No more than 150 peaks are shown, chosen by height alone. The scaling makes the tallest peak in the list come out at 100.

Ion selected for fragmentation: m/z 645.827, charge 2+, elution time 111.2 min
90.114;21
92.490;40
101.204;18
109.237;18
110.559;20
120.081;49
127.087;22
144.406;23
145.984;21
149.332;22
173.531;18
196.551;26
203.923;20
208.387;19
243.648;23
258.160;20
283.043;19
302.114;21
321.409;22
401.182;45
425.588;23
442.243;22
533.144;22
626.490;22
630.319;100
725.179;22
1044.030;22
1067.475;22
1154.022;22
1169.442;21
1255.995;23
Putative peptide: VWDLFPETQR
Est. probability: 60%
Neutral mass: 1289.639 Da
Fragment matches:
ion	m/z
imm(F)	120.081
a2	258.160
b3	401.182
y5	630.319

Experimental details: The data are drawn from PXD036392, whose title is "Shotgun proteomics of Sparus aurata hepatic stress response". Taxon: Sparus aurata. Sample details: material: liver; trial: hypoxia; time: 48 h. Protease used: trypsin. The mass spectrometer used for acquisition was Q Exactive.